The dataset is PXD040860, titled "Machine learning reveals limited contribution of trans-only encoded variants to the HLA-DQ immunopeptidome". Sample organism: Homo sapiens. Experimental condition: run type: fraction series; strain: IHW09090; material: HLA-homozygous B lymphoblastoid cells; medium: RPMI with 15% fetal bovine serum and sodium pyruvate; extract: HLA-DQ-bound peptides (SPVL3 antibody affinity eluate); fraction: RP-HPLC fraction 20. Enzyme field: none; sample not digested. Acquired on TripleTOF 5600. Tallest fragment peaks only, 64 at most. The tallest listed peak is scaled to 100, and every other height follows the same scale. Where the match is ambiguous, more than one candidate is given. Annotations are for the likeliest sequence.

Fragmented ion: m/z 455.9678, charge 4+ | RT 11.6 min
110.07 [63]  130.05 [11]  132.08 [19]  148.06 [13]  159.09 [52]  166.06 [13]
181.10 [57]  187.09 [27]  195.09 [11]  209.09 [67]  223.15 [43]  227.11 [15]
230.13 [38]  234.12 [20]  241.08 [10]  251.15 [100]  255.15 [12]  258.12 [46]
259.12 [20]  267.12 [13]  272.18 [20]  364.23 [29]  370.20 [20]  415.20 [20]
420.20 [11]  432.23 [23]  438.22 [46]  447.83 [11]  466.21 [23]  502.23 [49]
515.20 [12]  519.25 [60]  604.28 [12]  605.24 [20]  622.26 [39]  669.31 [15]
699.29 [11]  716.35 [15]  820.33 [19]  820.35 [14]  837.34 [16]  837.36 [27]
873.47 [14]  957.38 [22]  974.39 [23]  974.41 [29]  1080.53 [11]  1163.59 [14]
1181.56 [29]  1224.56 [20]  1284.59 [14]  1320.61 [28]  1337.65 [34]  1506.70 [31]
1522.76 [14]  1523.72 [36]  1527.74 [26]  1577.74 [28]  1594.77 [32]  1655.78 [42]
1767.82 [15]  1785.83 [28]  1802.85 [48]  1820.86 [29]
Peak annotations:
148.06,y1
432.23,y3
519.25,y4
622.26,y5
837.36,y8
974.41,y9
1224.56,y11
1337.65,y12
669.31,y12^2
1523.72,y13
1594.77,y14
130.05,y1-H2O
415.20,y3-NH3
502.23,y4-NH3
605.24,y5-NH3
820.33,y8-NH3
957.38,y9-NH3
604.28,y11-NH3^2
1320.61,y12-NH3
1506.70,y13-NH3
1577.74,y14-NH3
209.09,b2-H2O
466.21,b4-H2O
716.35,b6-H2O
1080.53,b10-H2O
1181.56,b11-H2O
1284.59,b12-H2O
1527.74,b14-H2O
1655.78,b15-H2O
1820.86,precursor
195.09,int. HG
223.15,int. LH-CO
230.13,int. AW-CO
251.15,int. LH
258.12,int. AW
110.07,imm(H)
159.09,imm(W)
Best hit: EPAWLHIHGGTCSRQE
Certainty: firm
Elemental formula: C78H117N25O24S; Calculated monoisotopic mass: 1819.8424 Da; Precursor error: -0.2 ppm; Cleavages seen: 10 of 15; Measured neutral mass: 1819.842 Da; Order not shown by the fragments: E1-P2, H6-I7, G9-T11, R14-Q15